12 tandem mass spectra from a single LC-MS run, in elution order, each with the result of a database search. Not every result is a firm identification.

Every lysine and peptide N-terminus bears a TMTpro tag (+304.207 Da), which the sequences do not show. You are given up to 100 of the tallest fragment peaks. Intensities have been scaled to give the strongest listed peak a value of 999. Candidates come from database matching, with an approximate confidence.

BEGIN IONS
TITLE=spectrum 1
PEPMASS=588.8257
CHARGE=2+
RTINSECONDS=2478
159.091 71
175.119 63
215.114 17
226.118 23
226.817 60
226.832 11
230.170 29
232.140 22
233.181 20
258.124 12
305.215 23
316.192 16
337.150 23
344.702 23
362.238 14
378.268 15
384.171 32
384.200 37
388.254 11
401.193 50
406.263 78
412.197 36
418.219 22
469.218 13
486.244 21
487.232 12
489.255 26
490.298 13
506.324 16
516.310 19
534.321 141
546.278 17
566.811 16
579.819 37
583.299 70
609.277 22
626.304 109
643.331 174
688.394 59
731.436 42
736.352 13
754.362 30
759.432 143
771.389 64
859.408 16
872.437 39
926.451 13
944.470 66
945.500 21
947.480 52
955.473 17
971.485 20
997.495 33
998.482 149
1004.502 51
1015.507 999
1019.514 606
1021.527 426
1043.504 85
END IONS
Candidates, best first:
1. TQPGAWGR, secure, 99%
Chemical formula: C46[13C]7H82N14[15N]2O14; Intensity explained: 30%
Peak annotations: y1+ at 175.119, y2+ at 232.140, y3+ at 418.219, y4+ at 489.255, y5+ at 546.278, y6+ at 643.331, y7+ at 771.389, b1+ at 406.263, b2+ at 534.321, b4+ at 688.394, b5+ at 759.432, y2-NH3+ at 215.114, y3-NH3+ at 401.193, y6-NH3+ at 626.304, y7-NH3+ at 754.362, b2-H2O+ at 516.310, a1+ at 378.268, a2+ at 506.324, a5+ at 731.436, precursor-H2O++ at 579.819, internal-PGA at 226.118, internal-PGAW at 412.197, internal-PGAWG at 469.218, imm(W) at 159.091, whole tag at 305.215

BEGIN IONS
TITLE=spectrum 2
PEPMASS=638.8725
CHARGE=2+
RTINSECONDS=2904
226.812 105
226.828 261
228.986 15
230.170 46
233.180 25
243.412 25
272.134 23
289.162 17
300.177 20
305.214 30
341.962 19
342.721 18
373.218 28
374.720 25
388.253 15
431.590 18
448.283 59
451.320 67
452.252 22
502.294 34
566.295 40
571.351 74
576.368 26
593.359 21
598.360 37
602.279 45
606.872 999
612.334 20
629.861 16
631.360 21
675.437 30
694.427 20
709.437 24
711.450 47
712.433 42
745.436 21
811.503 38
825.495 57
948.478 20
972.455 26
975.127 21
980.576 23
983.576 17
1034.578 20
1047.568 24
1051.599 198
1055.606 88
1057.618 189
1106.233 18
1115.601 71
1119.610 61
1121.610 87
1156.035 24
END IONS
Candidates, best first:
1. M(+15.99)NPIVINR, probable, 90%
Chemical formula: C49[13C]7H98N14[15N]2O15S; Intensity explained: 42%
Peak annotations: y2+ at 289.162, y6+ at 711.450, y7+ at 825.495, b1+ at 452.252, b2+ at 566.295, y2-NH3+ at 272.134, y6-NH3+ at 694.427, b2-CH4SO+ at 502.294, b4-CH4SO+ at 712.433, b5-CH4SO+ at 811.503, precursor-CH4SO++ at 606.872, precursor-H2O++ at 629.861, whole tag at 305.214

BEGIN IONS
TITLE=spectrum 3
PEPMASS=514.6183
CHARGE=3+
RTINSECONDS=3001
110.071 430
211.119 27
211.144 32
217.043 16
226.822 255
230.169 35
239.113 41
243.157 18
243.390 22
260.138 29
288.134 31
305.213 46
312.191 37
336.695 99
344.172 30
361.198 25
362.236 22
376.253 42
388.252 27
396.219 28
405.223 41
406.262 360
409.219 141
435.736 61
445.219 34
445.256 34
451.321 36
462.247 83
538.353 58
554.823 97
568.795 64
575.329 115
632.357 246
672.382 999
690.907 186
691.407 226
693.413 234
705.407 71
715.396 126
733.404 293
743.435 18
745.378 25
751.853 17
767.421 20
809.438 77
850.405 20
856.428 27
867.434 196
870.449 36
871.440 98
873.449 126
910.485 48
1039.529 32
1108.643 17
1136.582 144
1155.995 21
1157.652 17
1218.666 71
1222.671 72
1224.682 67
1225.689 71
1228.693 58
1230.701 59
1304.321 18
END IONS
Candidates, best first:
1. TPETHPLTWR, secure, 99%
Chemical formula: C64[13C]7H109N17[15N]2O19; Intensity explained: 59%
Peak annotations: y2+ at 361.198, y3+ at 462.247, y4+ at 575.329, y5+ at 672.382, y5++ at 336.695, y6+ at 809.438, y6++ at 405.223, y7+ at 910.485, y8+ at 1039.529, y9+ at 1136.582, y9++ at 568.795, b1+ at 406.262, b3+ at 632.357, b4+ at 733.404, b5++ at 435.736, y2-NH3+ at 344.172, y3-NH3+ at 445.219, y6-H2O++ at 396.219, b4-H2O+ at 715.396, a4+ at 705.407, internal-TH-CO at 211.119, internal-PL at 211.144, internal-TH at 239.113, internal-TW-CO at 260.138, internal-TW at 288.134, internal-PLT at 312.191, imm(H) at 110.071, whole tag at 305.213

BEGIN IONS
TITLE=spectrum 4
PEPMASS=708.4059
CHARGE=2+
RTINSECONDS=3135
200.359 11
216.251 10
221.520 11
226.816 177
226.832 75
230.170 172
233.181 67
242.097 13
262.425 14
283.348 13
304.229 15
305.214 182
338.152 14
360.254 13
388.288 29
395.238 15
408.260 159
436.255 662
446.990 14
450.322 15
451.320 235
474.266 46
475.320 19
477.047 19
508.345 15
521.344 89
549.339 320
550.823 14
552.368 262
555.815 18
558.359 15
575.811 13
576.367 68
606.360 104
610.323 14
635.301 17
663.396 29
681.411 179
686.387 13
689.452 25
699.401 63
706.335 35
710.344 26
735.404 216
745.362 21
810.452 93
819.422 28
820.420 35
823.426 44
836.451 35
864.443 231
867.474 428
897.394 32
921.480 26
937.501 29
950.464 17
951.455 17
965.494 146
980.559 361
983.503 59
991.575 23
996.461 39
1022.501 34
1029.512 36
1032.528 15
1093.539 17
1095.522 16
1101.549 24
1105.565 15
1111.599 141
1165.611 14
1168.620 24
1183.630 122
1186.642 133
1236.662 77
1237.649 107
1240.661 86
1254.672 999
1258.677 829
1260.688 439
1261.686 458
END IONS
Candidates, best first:
1. MIGEETK, secure, 99%
Chemical formula: C49[13C]14H108N10[15N]4O19S; Intensity explained: 44%
Peak annotations: y1+ at 451.320, y2+ at 552.368, y3+ at 681.411, y4+ at 810.452, y5+ at 867.474, y6+ at 980.559, b1+ at 436.255, b2+ at 549.339, b3+ at 606.360, b4+ at 735.404, b5+ at 864.443, b6+ at 965.494, y3-H2O+ at 663.396, a1+ at 408.260, a2+ at 521.344, a5+ at 836.451, a6+ at 937.501, precursor-H2O++ at 699.401, whole tag at 305.214

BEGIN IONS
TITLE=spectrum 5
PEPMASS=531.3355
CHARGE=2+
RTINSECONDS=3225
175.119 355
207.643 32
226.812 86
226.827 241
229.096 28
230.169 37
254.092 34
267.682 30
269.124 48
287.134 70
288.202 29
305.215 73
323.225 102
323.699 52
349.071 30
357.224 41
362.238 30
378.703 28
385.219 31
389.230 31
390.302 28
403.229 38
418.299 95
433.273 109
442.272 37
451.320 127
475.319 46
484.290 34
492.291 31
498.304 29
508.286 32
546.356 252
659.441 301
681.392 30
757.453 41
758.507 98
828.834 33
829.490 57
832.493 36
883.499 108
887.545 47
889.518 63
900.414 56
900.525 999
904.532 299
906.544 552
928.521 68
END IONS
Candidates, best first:
1. GIAIVER, probable, 90%
Chemical formula: C41[13C]7H85N11[15N]2O13; Intensity explained: 27%
Peak annotations: y1+ at 175.119, y3+ at 403.229, b1+ at 362.238, b2+ at 475.319, b3+ at 546.356, b4+ at 659.441, b5+ at 758.507, b6+ at 887.545, y2-NH3+ at 287.134, y3-H2O+ at 385.219, y4-H2O+ at 498.304, whole tag at 305.215

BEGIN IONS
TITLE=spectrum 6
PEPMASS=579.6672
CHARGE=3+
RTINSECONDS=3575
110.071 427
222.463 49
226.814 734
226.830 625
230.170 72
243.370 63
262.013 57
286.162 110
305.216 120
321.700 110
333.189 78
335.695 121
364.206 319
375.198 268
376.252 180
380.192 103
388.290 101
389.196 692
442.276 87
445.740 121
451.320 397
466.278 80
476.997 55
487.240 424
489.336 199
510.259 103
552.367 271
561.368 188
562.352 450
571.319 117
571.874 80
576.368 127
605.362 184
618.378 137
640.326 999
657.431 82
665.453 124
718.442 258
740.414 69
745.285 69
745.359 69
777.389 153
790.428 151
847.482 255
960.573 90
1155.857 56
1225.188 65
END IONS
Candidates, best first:
1. HEVGMDVLTK, secure, 99%
Chemical formula: C64[13C]14H131N15[15N]4O22S; Intensity explained: 26%
Peak annotations: y1+ at 451.320, y2+ at 552.367, y3+ at 665.453, b1+ at 442.276, b2+ at 571.319, b2++ at 286.162, b3++ at 335.695, b4++ at 364.206, b6++ at 487.240, imm(H) at 110.071, whole tag at 305.216

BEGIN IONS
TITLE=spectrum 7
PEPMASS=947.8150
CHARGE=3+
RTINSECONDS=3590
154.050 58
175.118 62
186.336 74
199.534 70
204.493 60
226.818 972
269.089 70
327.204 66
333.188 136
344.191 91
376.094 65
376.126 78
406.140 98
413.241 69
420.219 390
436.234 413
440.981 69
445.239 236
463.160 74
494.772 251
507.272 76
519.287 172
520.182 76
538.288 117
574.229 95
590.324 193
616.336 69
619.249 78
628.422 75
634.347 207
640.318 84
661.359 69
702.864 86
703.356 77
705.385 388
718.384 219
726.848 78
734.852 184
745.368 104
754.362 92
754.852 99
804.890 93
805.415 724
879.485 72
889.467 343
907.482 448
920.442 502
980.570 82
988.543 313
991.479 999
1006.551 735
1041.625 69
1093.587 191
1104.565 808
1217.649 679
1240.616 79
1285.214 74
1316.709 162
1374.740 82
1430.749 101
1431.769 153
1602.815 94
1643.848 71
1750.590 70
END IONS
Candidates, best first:
1. NGGTATTVSM(+15.99)GNGGVLLADSGAAVSGTR, secure, 99%
Chemical formula: C109[13C]7H198N34[15N]2O44S; Intensity explained: 64%
Peak annotations: y1+ at 175.118, y3+ at 333.188, y4+ at 420.219, y5+ at 519.287, y6+ at 590.324, y7+ at 661.359, y8+ at 718.384, y9+ at 805.415, y10+ at 920.442, y11+ at 991.479, y12+ at 1104.565, y13+ at 1217.649, y14+ at 1316.709, y16+ at 1430.749, b4+ at 634.347, b5+ at 705.385, b7+ at 907.482, b8+ at 1006.551, b9+ at 1093.587, b10+ at 1240.616, b4-H2O+ at 616.336, b7-H2O+ at 889.467, b8-H2O+ at 988.543, a7+ at 879.485, internal-GGVL at 327.204, internal-M(+15.99)GNG at 376.126, internal-SM(+15.99)GN at 406.140, internal-LLAD at 413.241

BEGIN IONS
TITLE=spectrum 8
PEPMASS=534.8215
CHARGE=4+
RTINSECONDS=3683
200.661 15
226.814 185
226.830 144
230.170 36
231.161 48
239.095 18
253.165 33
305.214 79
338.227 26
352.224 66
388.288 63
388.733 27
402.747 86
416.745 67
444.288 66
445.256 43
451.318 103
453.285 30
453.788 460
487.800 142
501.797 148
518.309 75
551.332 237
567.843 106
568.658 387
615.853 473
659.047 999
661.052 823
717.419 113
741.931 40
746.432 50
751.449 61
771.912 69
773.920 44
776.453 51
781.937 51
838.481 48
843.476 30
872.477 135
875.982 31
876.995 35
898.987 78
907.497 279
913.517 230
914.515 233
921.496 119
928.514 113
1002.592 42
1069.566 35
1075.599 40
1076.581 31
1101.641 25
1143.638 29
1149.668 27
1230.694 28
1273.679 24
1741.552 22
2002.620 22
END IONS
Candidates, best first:
1. RLEEGLVELRGEK, secure, 99%
Chemical formula: C81[13C]14H164N22[15N]4O28; Intensity explained: 35%
Peak annotations: y1+ at 451.318, y5++ at 453.788, y6++ at 518.309, y7++ at 567.843, y10++ at 717.419, y11++ at 781.937, y12++ at 838.481, b1++ at 231.161, b3++ at 352.224, b4++ at 416.745, b5++ at 445.256, b6+ at 1002.592, b6++ at 501.797, b7++ at 551.332, b8+ at 1230.694, b8++ at 615.853, b12++ at 843.476, y4-NH3+ at 776.453, y4-NH3++ at 388.733, b5-NH3+ at 872.477, b10-NH3++ at 741.931, whole tag at 305.214

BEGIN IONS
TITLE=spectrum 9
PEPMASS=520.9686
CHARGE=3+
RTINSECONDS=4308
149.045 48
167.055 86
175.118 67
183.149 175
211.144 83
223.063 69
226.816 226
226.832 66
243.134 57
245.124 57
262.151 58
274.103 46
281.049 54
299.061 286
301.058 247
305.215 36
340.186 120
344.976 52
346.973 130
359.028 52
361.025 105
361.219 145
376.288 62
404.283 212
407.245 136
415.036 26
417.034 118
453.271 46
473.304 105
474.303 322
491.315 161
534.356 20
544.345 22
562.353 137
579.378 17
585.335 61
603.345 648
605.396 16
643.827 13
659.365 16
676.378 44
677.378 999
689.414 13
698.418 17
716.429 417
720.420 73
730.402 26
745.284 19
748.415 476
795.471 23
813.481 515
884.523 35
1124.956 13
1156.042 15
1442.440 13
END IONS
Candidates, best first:
1. VSADAPLELVSR, secure, 99%
Chemical formula: C62[13C]7H118N16[15N]2O22; Intensity explained: 76%
Peak annotations: y1+ at 175.118, y2+ at 262.151, y3+ at 361.219, y4+ at 474.303, y5+ at 603.345, y6+ at 716.429, y7+ at 813.481, y7++ at 407.245, y8+ at 884.523, b1+ at 404.283, b2+ at 491.315, b3+ at 562.353, b4+ at 677.378, b5+ at 748.415, y2-NH3+ at 245.124, y5-H2O+ at 585.335, y6-H2O+ at 698.418, y7-H2O+ at 795.471, b2-H2O+ at 473.304, b3-H2O+ at 544.345, b4-H2O+ at 659.365, b5-H2O+ at 730.402, a1+ at 376.288, a3+ at 534.356, a5+ at 720.420, internal-PL-CO at 183.149, internal-PL at 211.144, internal-LE at 243.134, internal-SAD at 274.103, internal-PLE at 340.186, internal-PLEL at 453.271, whole tag at 305.215

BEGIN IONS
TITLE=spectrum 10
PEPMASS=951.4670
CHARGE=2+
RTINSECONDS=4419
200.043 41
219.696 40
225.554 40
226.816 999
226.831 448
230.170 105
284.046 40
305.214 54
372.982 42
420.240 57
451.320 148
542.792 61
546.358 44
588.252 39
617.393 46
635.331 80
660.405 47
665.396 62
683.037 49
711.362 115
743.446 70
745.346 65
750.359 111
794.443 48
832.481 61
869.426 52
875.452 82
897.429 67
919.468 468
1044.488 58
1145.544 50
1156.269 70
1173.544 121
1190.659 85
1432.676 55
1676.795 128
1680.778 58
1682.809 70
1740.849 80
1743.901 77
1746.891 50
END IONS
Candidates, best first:
1. TNDDFFEMM(+15.99)K, uncertain, 45%
2. TNDDFFEM(+15.99)MK, uncertain, 45%
Same sequence; the site is what is uncertain.
Peak annotations (top candidate): y1+ at 451.320, b3+ at 635.331, b4+ at 750.359, b5+ at 897.429, b6+ at 1044.488, b7+ at 1173.544, y3-CH4SO+ at 665.396, y4-CH4SO+ at 794.443, y9-CH4SO+ at 1432.676, a5+ at 869.426, a7+ at 1145.544, precursor-CH4SO++ at 919.468, whole tag at 305.214

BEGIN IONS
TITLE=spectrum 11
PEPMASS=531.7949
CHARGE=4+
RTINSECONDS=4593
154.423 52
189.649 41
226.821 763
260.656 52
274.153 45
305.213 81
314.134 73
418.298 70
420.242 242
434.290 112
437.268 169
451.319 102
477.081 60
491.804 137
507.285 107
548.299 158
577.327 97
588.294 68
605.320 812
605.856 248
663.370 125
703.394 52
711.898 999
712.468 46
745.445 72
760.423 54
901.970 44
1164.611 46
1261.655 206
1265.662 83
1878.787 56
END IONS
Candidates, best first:
1. DQGPPDLDDIFRK, secure, 99%
Chemical formula: C82[13C]14H152N20[15N]4O29; Intensity explained: 64%
Peak annotations: y1+ at 451.319, y4++ at 434.290, y5++ at 491.804, y7++ at 605.856, y8++ at 663.370, y9++ at 711.898, y10++ at 760.423, y10+++ at 507.285, b1+ at 420.242, b2+ at 548.299, b3+ at 605.320, y9-NH3++ at 703.394, b3-NH3+ at 588.294, a3+ at 577.327, whole tag at 305.213

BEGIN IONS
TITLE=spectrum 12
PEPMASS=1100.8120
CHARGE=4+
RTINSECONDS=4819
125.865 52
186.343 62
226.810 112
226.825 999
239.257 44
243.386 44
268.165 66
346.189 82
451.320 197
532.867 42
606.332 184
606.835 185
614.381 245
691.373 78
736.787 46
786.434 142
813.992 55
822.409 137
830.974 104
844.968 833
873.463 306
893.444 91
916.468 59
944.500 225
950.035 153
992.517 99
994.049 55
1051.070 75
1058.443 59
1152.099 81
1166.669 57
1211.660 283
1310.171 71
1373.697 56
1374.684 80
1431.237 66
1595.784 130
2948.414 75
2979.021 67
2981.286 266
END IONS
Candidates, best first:
1. SQGNMAVTYKPLSDSDWQELGASDPGLASGDYK, probable, 90%
Chemical formula: C174[13C]21H302N42[15N]6O64S; Intensity explained: 57%
Peak annotations: y1+ at 451.320, y2+ at 614.381, y4+ at 786.434, y5+ at 873.463, y6+ at 944.500, y9+ at 1211.660, y9++ at 606.332, b4+ at 691.373, b5+ at 822.409, b6+ at 893.444, b7+ at 992.517, b10++ at 844.968, b12++ at 950.035, b14++ at 1051.070, b16++ at 1152.099, b19++ at 1373.697, internal-PGL at 268.165, y9++ isotope at 606.835

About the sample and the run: Proteolysis was carried out with trypsin. Data acquired on Orbitrap Fusion Lumos.